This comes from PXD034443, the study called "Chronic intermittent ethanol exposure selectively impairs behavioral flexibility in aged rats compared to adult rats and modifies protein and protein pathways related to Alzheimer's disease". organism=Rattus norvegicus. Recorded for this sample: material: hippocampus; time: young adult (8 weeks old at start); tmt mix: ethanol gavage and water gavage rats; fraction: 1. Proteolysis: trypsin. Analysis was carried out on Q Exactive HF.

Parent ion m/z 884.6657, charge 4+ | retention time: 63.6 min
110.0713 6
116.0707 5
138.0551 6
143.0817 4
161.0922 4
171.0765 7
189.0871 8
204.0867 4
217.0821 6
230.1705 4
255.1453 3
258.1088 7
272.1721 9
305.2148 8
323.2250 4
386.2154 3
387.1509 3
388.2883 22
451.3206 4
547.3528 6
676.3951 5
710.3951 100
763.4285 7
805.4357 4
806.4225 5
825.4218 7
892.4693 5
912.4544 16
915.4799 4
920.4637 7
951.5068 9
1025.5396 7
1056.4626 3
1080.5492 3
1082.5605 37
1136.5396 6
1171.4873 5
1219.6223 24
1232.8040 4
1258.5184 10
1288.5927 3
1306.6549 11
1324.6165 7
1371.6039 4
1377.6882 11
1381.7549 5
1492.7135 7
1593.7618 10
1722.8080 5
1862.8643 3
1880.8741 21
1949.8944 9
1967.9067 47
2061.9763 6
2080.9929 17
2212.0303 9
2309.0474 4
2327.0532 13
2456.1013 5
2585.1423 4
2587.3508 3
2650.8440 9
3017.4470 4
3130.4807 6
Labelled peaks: y2 +PR (272.1721); y3 +N (386.2154); y6 +PNL (710.3951); y7 +D (825.4218); y8 +S (912.4544); y9 +L (1025.5396); y10 +G (1082.5605); y11 +H (1219.6223); y12 +S (1306.6549); y13 +A (1377.6882); y14 +D (1492.7135); y15 +T (1593.7618); y16 +E (1722.8080); y18 +GT (1880.8741); y19 +S (1967.9067); y20 +L (2080.9929); y21 +M (2212.0303); y22 +D (2327.0532); y23 +E (2456.1013); y24 +E (2585.1423); y25 +K[TMTpro] (3017.4470); b2 +ST (189.0871); b6 (951.5068); b7 +E (1080.5492); b9 +ED (1324.6165); y2-NH3 (255.1453); y18-H2O (1862.8643); y19-H2O (1949.8944); y22-H2O (2309.0474); b2-H2O (171.0765); b3-H2O (258.1088); b4-H2O (387.1509); a2 (161.0922); internal-SE (217.0821); internal-NK[TMTpro] (547.3528); internal-ENK[TMTpro] (676.3951); internal-SENK[TMTpro] (763.4285); internal-ENK[TMTpro]E (805.4357); internal-K[TMTpro]EED (806.4225); H immonium (110.0713); intact tag (305.2148)
Interpretation: STSENK[TMTpro]EEDMLSGTETDASHGLSDPNLNPR
Confidence: 99%
Mods: a TMTpro tag on K6
Precursor error: -0.1 ppm
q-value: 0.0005
Protein match: Leucine rich repeat containing 47 (Lrrc47, F1LT49)
Neutral mass: 3534.634 Da
Residues whose order the peaks leave open: S1-T2, S3-N5, G13-T14, P25-L27, P29-R30